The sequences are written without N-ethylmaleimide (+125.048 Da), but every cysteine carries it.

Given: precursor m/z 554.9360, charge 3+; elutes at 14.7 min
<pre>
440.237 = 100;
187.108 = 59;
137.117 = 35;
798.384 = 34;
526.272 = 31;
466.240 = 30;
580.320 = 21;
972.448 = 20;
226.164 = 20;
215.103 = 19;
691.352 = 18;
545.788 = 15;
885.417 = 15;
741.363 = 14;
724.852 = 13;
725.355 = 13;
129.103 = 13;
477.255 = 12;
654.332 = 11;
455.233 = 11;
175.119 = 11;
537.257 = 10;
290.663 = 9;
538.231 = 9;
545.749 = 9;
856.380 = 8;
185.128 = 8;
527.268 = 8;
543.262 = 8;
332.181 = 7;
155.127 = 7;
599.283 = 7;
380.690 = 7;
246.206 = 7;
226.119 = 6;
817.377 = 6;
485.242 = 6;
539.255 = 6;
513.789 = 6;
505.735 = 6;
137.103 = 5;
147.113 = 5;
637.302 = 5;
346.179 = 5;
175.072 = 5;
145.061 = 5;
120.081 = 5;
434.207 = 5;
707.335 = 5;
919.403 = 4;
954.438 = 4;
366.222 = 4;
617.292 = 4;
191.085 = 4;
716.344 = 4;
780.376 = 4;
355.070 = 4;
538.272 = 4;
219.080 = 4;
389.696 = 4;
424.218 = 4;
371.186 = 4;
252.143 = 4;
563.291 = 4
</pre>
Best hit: DVK(+8)DPQSSGSQANDAK(+8)
Match confidence: 0.99
Modified residues: a heavy SILAC label on K3 and a heavy SILAC label on K16
Elemental formula: C53[13C]12H107N17[15N]4O29
Calculated monoisotopic mass: 1661.7828 Da
Error: +2.1 ppm
Explained intensity: 57%
Bonds covered: 12 of 15
Observed mass: 1661.786 Da
Residues whose order the peaks leave open: D1-V2, K3-D4, N13-D14
Interpreted peaks:
137.12 y1-H2O+
145.06 internal-SG
155.13 y1+
175.07 internal-SS
187.11 a2+
215.10 b2+
226.12 internal-PQ
226.16 y2+
252.14 internal-K(+8)D
346.18 b6++
371.19 y7++
380.69 b7-H2O++
389.70 b7++
434.21 y9-H2O++
455.23 y4+
466.24 b4+
477.26 internal-K(+8)DPQ
526.27 y5+
563.29 b5+
599.28 y12++
637.30 y6-NH3+
654.33 y6+
691.35 b6+
716.34 y14-NH3++
724.85 y14++
725.36 y14++ 13C
741.36 y7+
780.38 y8-H2O+
798.38 y8+
885.42 y9+
954.44 y10-H2O+
972.45 y10+

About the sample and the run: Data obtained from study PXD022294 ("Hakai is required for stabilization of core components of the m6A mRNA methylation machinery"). Sample: Drosophila melanogaster. Conditions of this sample: strain: S2R+; material: cells; silac mix: Hakai knockdown (heavy) vs lacZ control knockdown (light), forward. Proteins were subjected to digestion with trypsin. The instrument in this experiment was Q Exactive Plus; ions were fragmented by HCD.